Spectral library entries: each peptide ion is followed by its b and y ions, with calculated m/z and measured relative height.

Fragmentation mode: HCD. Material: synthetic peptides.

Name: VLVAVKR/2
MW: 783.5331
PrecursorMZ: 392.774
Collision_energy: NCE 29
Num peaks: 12
175.1190 14 y1
213.1598 38 b2
237.1634 5 y4++
286.6976 24 y5++
303.2139 3 y2
312.2282 3 b3
343.2396 14 y6++
383.2653 2 b4
402.2823 10 y3
473.3195 50 y4
572.3879 100 y5
685.4719 17 y6

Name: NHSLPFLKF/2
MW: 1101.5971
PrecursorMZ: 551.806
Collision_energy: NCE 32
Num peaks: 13
166.0863 100 y1
252.1091 77 b2
275.1426 5 b5++
294.1812 65 y2
339.1411 29 b3
407.2653 10 y3
452.2252 51 b4
494.7844 10 y8++
549.2780 8 b5
651.3865 24 y5
696.3464 48 b6
809.4304 33 b7
851.5026 19 y7

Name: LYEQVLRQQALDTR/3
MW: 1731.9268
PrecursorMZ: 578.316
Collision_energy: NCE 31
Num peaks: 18
175.1190 3 y1
276.1666 74 y2
277.1547 20 b2
391.1936 3 y3
406.1973 4 b3
494.2701 10 y8++
504.2776 4 y4
534.2559 2 b4
550.8122 18 y9++
575.3148 5 y5
600.3464 18 y10++
633.3243 2 b5
664.3757 36 y11++
703.3734 2 y6
728.8970 100 y12++
729.3910 70 b12++
810.4286 36 y13++
831.4319 2 y7

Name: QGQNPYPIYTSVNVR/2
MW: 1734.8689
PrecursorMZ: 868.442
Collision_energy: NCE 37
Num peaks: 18
175.1190 12 y1
186.0873 14 b2
274.1874 3 y2
314.1459 16 b3
388.2303 5 y3
428.1888 5 b4
487.2987 3 y4
524.7929 3 y9++
574.3307 8 y5
606.3246 1 y10++
675.3784 13 y6
688.3049 2 b6
838.4418 25 y7
951.5258 8 y8
1048.5786 100 y9
1211.6418 11 y10
1308.6947 49 y11
1422.7375 8 y12

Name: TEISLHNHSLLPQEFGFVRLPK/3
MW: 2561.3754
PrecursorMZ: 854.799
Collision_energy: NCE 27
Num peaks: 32
147.1128 6 y1
231.0975 12 b2
244.1656 19 y2
431.2137 3 b4
510.2489 16 b9++
513.3508 3 y4
566.7909 19 b10++
623.3329 22 b11++
659.3693 100 y11++
715.9114 9 y12++
759.4875 6 y6
772.4534 6 y13++
795.3995 6 b7
800.4099 12 b14++
816.5090 25 y7
884.4988 6 y15++
902.4548 9 b16++
941.5203 9 y16++
963.5775 19 y8
1010.0498 16 y17++
1019.4905 3 b9
1066.5918 3 y18++
1092.6200 25 y9
1103.5739 6 b19++
1110.1078 12 y19++
1132.5746 12 b10
1160.1158 6 b20++
1166.6499 6 y20++
1220.6786 9 y10
1245.6586 50 b11
1317.7313 50 y11
1430.8154 6 y12

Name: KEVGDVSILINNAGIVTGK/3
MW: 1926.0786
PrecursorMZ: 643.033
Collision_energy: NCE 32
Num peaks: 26
147.1128 6 y1
204.1343 21 y2
258.1448 3 b2
305.1819 48 y3
357.2133 4 b3
358.1847 4 b7++
404.2504 39 y4
414.7267 3 b8++
471.2687 7 b9++
493.7851 3 y10++
517.3344 8 y5
527.8108 2 b10++
529.2617 10 b5
574.3559 60 y6
628.3301 17 b6
641.8537 4 b12++
645.3930 33 y7
677.3723 6 b13++
715.3621 46 b7
759.4359 37 y8
828.4462 100 b8
873.4789 76 y9
941.5302 71 b9
986.5629 36 y10
1054.6143 11 b10
1099.6470 9 y11

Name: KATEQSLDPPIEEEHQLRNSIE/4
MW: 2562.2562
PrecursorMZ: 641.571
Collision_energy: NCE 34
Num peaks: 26
148.0604 53 y1
200.1394 6 b2
261.1445 6 y2
279.6477 4 b5++
301.1870 6 b3
323.1638 5 b6++
379.7058 3 b7++
430.2296 8 b4
531.9338 11 y13+++
558.2882 32 b5
563.2860 15 y9++
564.2847 39 y14+++
618.3206 11 y5
645.3203 40 b6
692.3286 11 y11++
731.4046 16 y6
748.8706 11 y12++
758.4043 19 b7
797.3970 71 y13++
845.9234 100 y14++
859.4632 13 y7
873.4312 45 b8
903.4368 8 y15++
996.5221 11 y8
1125.5647 5 y9
1254.6073 4 y10

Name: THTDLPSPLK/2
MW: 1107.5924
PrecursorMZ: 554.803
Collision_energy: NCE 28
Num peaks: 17
147.1128 15 y1
239.1139 88 b2
260.1969 3 y2
340.1616 10 b3
357.2496 21 y3
425.2087 1 b8++
444.2816 4 y4
455.1885 8 b4
504.2797 31 y9++
541.3344 24 y5
568.2725 14 b5
654.4185 19 y6
665.3253 1 b6
752.3574 11 b7
769.4454 20 y7
870.4931 100 y8
962.4942 7 b9

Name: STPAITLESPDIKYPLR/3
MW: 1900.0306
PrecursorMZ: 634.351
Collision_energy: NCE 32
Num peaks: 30
175.1190 14 y1
189.0870 30 b2
274.6632 1 y4++
286.1397 3 b3
288.2030 1 y2
338.7107 9 y5++
357.1768 11 b4
385.2558 36 y3
395.2527 19 y6++
452.7662 3 y7++
470.2609 1 b5
501.2926 43 y8++
544.8086 47 y9++
548.3191 57 y4
571.3086 2 b6
609.3299 31 y10++
665.8719 37 y11++
676.4141 30 y5
716.3958 100 y12++
772.9377 56 y13++
789.4981 21 y6
808.4564 31 y14++
856.9827 24 y15++
904.5251 8 y7
1001.5778 55 y8
1088.6099 35 y9
1217.6525 30 y10
1330.7366 10 y11
1431.7842 12 y12
1544.8683 2 y13

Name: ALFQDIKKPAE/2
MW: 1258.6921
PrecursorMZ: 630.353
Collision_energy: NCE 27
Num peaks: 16
148.0604 29 y1
185.1284 19 b2
316.1503 33 y3
332.1969 12 b3
444.2453 12 y4
464.7585 23 y8++
538.2928 100 y9++
556.8268 19 b10++
572.3402 26 y5
594.8348 18 y10++
685.4243 16 y6
688.3665 11 b6
800.4512 36 y7
928.5098 36 y8
944.5564 33 b8
1075.5782 22 y9

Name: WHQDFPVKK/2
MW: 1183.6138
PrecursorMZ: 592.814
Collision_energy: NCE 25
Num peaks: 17
147.1128 24 y1
275.2078 15 y2
324.1455 100 b2
406.1797 2 b6++
452.2041 14 b3
471.3289 15 y4
499.7745 74 y8++
519.7614 3 b8++
567.2310 27 b4
618.3973 34 y5
714.2994 18 b5
733.4243 17 y6
811.3522 4 b6
861.4828 85 y7
910.4206 27 b7
998.5418 6 y8
1038.5156 17 b8